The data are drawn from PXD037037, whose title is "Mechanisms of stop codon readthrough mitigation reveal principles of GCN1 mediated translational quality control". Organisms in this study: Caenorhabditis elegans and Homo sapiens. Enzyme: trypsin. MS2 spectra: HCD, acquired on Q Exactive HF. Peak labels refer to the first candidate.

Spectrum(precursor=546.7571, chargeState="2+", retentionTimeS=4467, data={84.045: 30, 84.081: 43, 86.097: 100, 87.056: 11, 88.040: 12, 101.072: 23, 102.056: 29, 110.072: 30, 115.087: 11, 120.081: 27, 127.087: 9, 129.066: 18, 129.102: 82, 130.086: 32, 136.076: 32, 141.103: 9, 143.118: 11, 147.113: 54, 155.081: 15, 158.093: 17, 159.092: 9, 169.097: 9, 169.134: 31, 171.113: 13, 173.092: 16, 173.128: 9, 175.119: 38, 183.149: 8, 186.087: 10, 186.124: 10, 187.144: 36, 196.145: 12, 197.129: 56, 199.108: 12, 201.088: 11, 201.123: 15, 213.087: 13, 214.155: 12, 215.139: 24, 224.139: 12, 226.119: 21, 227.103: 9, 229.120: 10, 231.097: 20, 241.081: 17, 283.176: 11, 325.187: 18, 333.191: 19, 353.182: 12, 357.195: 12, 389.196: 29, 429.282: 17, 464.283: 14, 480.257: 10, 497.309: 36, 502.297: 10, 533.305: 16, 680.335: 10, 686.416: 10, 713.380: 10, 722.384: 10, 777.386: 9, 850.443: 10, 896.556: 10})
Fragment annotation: [(147.113, "y_1 +K"), (333.191, "y_2 +W"), (533.305, "y_4 +SL"), (680.335, "y_5 +M[Oxidation]"), (777.386, "y_6 +P"), (389.196, "y_6^2"), (129.102, "y_1-18"), (130.086, "y_1-17"), (241.081, "b_2-18"), (102.056, "a_1"), (231.097, "a_2"), (84.045, "Imm-E-18"), (84.081, "Imm-K-17"), (86.097, "Imm-L/I"), (159.092, "Imm-W")]
Peptide candidates: {"EEGPM[Oxidation]SLWK": "confident, 99%"}
Mods: oxidation on M5; Elemental formula: C48H73N11O16S; Precursor error: +3.6 ppm; Matched intensity: 38%; Cleavages seen: 5 of 8; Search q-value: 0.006; Protein match: Probable calcium-binding mitochondrial carrier K02F3.2 (K02F3.2, Q21153); Residues: 622-630; Order not fixed by the main ion series: E1-G3, S6-L7